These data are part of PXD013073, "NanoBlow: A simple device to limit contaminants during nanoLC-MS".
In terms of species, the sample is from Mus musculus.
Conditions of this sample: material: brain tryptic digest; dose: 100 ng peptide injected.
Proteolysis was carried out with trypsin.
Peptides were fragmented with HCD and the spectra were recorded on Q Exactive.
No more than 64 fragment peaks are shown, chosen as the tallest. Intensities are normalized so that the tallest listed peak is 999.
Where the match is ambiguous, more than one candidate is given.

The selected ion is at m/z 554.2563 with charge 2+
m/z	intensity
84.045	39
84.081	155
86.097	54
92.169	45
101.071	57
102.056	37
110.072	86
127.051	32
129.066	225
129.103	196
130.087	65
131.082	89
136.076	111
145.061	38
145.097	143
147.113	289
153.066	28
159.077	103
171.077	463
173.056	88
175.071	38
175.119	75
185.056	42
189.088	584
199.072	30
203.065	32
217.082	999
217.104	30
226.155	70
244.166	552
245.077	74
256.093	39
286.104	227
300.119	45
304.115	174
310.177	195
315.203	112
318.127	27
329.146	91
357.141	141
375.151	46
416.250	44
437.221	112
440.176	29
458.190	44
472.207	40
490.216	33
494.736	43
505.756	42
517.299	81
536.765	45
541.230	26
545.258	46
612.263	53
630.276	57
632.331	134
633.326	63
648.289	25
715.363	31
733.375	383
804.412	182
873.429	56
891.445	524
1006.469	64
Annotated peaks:
- 147.113: y1 +K
- 244.166: y2 +P
- 315.203: y3 +A
- 416.250: y4 +T
- 517.299: y5 +T
- 632.331: y6 +D
- 733.375: y7 +T
- 804.412: y8 +A
- 891.445: y9 +S
- 1006.469: y10 +D
- 217.082: b2 +TD
- 304.115: b3 +S
- 375.151: b4 +A
- 129.103: y1-H2O
- 130.087: y1-NH3
- 226.155: y2-H2O
- 715.363: y7-H2O
- 873.429: y9-H2O
- 437.221: y9-H2O++
- 494.736: y10-H2O++
- 199.072: b2-H2O
- 286.104: b3-H2O
- 357.141: b4-H2O
- 458.190: b5-H2O
- 189.088: a2
- 545.258: p-H2O++
- 131.082: internal SA-CO
- 159.077: internal SA
- 175.071: internal DS-CO
- 185.056: internal DS-H2O
- 203.065: internal DS
- 84.081: Imm-K-NH3
Proposed peptides:
1. TDSATDTTAPK [90%]
PTMs: none | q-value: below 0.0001 | Source protein: Fatty acid synthase (Fasn, P19096) | Location: 2188-2198 | Species: Mus musculus | Neutral mass: 1106.498 Da | Order not fixed by the main ion series: none